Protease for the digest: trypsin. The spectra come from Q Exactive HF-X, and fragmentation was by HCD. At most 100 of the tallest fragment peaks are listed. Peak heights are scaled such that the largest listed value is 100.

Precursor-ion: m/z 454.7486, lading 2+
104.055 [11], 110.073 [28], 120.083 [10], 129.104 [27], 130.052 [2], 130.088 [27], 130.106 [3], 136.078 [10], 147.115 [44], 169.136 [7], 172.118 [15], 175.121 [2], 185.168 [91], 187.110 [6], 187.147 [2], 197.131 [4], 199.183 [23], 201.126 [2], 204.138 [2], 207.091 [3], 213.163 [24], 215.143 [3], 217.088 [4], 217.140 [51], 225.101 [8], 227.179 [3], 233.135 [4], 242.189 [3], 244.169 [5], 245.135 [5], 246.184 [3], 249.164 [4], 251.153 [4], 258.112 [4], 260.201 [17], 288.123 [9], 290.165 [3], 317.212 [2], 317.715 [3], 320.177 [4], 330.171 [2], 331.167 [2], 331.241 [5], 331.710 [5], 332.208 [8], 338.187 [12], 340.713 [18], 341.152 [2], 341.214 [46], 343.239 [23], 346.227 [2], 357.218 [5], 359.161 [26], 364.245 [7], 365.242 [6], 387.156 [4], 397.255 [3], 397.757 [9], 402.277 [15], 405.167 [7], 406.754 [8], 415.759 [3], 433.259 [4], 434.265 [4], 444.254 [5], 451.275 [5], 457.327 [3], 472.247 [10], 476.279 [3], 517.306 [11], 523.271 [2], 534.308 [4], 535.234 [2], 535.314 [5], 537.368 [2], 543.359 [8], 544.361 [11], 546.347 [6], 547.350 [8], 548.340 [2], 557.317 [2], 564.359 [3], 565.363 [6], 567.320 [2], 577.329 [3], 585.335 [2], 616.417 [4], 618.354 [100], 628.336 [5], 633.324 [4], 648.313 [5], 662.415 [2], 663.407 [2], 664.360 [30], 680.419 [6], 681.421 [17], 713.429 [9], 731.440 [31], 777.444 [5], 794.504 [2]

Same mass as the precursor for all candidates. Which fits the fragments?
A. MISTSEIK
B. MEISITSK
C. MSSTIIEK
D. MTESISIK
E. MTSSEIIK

Select A (MISTSEIK).

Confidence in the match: 0.98
Ions assigned: imm(M) (104.06), y1-H2O (129.10), y1-NH3 (130.09), y1-H2O isotope (130.11), y1 (147.12), a2 (217.14), y2-H2O (242.19), b2 (245.14), y2 (260.20), y4 (476.28), y5 (577.33), y6 (664.36), y7 (777.44)
Likely co-fragmented peptide: LLHSIPVK, charge 2, m/z 453.80; its peaks: b2 (227.18), y2 (246.18), y3 (343.24), b4 (451.28), y5 (543.36), b5 (564.36), y6 (680.42)